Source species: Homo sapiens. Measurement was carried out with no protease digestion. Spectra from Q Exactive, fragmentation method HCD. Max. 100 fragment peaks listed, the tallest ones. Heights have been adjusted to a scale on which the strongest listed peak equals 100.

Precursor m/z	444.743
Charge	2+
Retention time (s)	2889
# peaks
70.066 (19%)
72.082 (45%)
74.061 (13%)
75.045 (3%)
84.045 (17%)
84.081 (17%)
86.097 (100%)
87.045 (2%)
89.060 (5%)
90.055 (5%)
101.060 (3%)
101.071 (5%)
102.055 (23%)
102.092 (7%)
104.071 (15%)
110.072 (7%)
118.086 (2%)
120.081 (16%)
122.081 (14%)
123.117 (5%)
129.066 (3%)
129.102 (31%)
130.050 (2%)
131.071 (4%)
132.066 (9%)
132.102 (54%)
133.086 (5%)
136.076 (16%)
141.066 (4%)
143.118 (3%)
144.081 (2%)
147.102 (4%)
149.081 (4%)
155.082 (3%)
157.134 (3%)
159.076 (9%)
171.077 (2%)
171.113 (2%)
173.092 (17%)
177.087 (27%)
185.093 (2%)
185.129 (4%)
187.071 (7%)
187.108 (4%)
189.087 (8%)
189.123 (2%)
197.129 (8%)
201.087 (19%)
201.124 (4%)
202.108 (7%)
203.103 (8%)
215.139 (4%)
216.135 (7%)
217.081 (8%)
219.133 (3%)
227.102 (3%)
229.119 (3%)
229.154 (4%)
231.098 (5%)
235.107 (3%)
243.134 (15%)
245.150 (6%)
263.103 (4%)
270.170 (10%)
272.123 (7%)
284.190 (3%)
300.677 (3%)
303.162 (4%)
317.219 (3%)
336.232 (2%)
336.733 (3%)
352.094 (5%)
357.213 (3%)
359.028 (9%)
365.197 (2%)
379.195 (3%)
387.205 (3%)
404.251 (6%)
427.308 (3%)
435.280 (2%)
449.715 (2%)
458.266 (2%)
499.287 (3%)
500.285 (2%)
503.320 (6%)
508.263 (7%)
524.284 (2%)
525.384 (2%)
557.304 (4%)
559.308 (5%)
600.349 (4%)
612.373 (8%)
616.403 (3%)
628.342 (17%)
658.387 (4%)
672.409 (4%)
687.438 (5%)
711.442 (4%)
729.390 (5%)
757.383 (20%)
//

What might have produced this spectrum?
TERLGAEL - 99%

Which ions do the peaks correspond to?
| m/z | ion |
|---|---|
| 74.06 | a1+ |
| 84.05 | Imm-E-H2O |
| 86.10 | Imm-L/I |
| 102.06 | Imm-E |
| 132.10 | y1+ |
| 203.10 | a2+ |
| 231.10 | b2+ |
| 243.13 | y2-H2O+ |
| 379.20 | b7++ |
| 500.29 | b4+ |
| 557.30 | b5+ |
| 600.35 | a6+ |
| 628.34 | b6+ |
| 658.39 | y6+ |
| 729.39 | a7+ |
| 757.38 | b7+ |

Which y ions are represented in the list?
y1 and y6.

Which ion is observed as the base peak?
m/z 86.097 is labelled Imm-L/I, which refers to the immonium ion of leucine or isoleucine.